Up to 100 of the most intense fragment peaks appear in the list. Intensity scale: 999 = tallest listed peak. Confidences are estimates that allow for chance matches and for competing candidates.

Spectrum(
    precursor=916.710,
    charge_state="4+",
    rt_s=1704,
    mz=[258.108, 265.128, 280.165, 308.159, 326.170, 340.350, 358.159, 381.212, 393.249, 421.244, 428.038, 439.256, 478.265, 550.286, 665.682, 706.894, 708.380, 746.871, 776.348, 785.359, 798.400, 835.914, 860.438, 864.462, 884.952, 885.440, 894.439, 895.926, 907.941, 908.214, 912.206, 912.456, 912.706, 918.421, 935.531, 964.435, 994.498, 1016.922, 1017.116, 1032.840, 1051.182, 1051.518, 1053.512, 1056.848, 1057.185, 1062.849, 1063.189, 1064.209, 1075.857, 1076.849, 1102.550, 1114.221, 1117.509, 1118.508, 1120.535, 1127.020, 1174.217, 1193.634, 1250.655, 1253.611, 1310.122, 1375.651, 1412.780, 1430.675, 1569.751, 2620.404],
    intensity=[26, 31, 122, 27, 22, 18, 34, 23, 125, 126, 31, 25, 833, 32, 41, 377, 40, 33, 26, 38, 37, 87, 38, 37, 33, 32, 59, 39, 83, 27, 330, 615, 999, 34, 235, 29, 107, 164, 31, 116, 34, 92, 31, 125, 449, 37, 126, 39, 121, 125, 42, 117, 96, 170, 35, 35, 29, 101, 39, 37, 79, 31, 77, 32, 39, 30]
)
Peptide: EPVLEDGMLTWRDGAHESLDPAIVRPVSDPFSK (confidence 90%)
Monoisotopic mass: 3662.8039 Da; Explained intensity: 58%; Protein match: Phosphogluconate dehydratase (edd, A0A0H3CB86); Residues: 386-418; Order not shown by the fragments: E1-V3, G7-T10, R12-E17, S18-D20, P21-D29, F31-K33
Annotated peaks: 912.706 (precursor-NH3 4+ isotope), 478.265 (y4), 912.456 (precursor-NH3 4+), 706.894 (y13 2+), 912.206 (precursor-H2O 4+), 421.244 (b4-H2O), 1063.189 (b29 3+ isotope), 1075.857 (y29 3+), 1032.840 (y28 3+), 994.498 (y27 3+), 1117.509 (b20-H2O 2+), 1412.780 (y13), 860.438 (y23 3+), 798.400 (y22 3+), 1062.849 (b29 3+), 864.462 (y16 2+), 358.159 (LED internal), 550.286 (b5-H2O), 308.159 (b3-H2O), 439.256 (b4), 381.212 (y3), 326.170 (b3)

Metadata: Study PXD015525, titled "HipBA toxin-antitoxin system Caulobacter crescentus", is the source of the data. The sample was prepared from Caulobacter vibrioides NA1000. Experimental condition: strain: NA1000; material: cells; genotype: wild type; time: exponential phase; medium: PYE; extract: SCX fraction, IMAC phosphopeptide enrichment. Digestion of the proteins employed trypsin. The measurements used Q Exactive as the mass spectrometer and HCD for fragmentation.